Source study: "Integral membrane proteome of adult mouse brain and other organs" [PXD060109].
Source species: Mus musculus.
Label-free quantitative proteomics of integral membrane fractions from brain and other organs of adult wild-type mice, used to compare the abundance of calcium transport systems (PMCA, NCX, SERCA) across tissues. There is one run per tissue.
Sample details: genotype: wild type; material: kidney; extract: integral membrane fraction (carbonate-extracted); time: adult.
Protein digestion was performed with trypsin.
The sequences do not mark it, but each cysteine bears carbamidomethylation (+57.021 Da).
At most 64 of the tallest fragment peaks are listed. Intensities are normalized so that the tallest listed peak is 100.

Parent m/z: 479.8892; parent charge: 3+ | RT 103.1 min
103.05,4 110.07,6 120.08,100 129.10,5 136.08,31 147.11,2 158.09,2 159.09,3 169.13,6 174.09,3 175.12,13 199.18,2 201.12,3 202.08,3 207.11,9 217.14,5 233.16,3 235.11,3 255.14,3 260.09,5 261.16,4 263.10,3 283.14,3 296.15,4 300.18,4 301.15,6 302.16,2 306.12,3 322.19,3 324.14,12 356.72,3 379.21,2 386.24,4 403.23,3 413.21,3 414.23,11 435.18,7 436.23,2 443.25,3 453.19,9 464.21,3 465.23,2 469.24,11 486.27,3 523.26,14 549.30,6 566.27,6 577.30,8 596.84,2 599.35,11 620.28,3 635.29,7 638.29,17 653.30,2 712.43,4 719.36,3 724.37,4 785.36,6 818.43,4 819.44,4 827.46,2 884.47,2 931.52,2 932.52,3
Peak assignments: {"y1": 175.12, "y2": 322.19, "y3": 436.23, "y4": 523.26, "y5": 638.29, "y6": 785.36, "b2": 324.14, "b3": 453.19, "b4": 566.27, "b5": 653.30, "y1-NH3": 158.09, "y5-H2O": 620.28, "b3-H2O": 435.18, "b5-H2O": 635.29, "a2": 296.15, "int. SN-CO": 174.09, "int. IS": 201.12, "int. SN": 202.08, "int. SF-CO": 207.11, "int. SF": 235.11, "int. FD": 263.10, "Imm-H": 110.07, "Imm-F": 120.08, "Imm-W": 159.09}
Possible identities:
* HWEISFDSNFR (0.99)
Calculated monoisotopic mass: 1436.6473 Da
Error: -1.1 ppm
Matched intensity: 56%
Bonds covered: 9 of 10
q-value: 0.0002
Protein match: Cubilin (Cubn, Q9JLB4)
Taxon: Mus musculus
Order not shown by the fragments: H1-W2